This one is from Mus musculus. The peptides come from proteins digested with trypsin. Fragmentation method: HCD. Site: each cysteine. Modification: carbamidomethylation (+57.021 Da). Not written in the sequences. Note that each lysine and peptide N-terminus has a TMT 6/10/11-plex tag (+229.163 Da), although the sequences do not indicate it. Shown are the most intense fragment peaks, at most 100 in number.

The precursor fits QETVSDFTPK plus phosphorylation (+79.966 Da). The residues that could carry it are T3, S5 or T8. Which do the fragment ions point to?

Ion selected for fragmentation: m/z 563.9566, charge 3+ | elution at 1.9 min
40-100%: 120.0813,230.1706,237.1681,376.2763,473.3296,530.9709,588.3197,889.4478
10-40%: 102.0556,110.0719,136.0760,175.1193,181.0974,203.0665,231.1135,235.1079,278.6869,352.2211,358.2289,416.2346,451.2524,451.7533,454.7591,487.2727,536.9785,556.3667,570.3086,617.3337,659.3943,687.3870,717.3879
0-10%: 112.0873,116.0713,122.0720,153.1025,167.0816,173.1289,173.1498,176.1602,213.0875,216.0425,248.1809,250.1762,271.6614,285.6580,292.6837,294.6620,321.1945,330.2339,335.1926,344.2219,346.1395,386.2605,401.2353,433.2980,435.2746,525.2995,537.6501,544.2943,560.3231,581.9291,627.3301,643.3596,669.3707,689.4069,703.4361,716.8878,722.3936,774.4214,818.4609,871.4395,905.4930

The residue carrying it is T8: QETVSDFT(ph)PK. Ion evidence (b5 at 774.4214 and b6 at 889.4478) fits T8, not S5. A modification at T8 accounts for b3 at 588.3197, b4 at 687.3870 and b6 at 889.4478, whereas one at T3 does not.

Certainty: 0.99
Identified fragments: 102.0556 = imm. E | 120.0813 = imm. F | 203.0665 = int(SD) | 230.1706 = intact tag | 237.1681 = y2++ | 278.6869 = y3-H3PO4++ | 330.2339 = a1 | 352.2211 = y4-H3PO4++ | 358.2289 = b1 | 376.2763 = y1 | 473.3296 = y2 | 487.2727 = b2 | 556.3667 = y3-H3PO4 | 560.3231 = a3 | 570.3086 = b3-H2O | 588.3197 = b3 | 659.3943 = a4 | 687.3870 = b4 | 703.4361 = y4-H3PO4 | 774.4214 = b5 | 818.4609 = y5-H3PO4 | 871.4395 = b6-H2O | 889.4478 = b6 | 905.4930 = y6-H3PO4